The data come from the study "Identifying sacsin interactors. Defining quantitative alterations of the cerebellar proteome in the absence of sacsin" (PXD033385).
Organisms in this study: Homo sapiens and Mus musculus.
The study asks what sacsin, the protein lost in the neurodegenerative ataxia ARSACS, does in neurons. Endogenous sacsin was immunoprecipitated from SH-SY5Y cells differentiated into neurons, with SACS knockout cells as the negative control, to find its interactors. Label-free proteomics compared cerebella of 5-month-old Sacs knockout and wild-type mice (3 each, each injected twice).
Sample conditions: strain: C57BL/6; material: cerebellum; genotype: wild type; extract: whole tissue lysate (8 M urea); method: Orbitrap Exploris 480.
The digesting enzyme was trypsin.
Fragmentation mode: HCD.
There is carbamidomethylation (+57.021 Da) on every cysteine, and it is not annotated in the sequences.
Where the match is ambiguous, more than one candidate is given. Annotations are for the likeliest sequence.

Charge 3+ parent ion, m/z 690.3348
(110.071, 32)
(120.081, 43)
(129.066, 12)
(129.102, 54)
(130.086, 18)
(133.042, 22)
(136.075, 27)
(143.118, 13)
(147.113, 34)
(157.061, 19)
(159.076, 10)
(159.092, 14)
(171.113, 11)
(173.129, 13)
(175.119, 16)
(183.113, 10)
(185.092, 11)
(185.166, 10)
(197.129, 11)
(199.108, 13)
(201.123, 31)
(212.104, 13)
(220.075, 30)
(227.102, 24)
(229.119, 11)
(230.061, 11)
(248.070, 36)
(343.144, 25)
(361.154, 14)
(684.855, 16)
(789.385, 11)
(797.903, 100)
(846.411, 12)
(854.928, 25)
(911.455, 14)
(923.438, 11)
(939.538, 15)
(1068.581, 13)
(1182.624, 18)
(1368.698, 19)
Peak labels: imm(F) = 120.08, y1-H2O = 129.10, y1-NH3 = 130.09, a1 = 133.04, y1 = 147.11, imm(W) = 159.09, int(SL-CO) = 173.13, int(SL-H2O) = 183.11, int(PE-CO) = 199.11, int(SL) = 201.12, int(NP) = 212.10, a2 = 220.08, int(PE) = 227.10, b2-H2O = 230.06, b2 = 248.07, b3-H2O = 343.14, b3 = 361.15, y10++ = 684.86, y12-NH3++ = 789.39, y12++ = 797.90, y13-NH3++ = 846.41, y13++ = 854.93, y7 = 939.54, y8 = 1068.58, y9 = 1182.62, y10 = 1368.70
Sequences that fit:
1. CSLNPEWNETFRFQLK (confidence 0.99)
Modified residues: only the fixed ones
Share of listed intensity explained: 75%
Bonds covered: 8 of 15
Observed mass: 2067.983 Da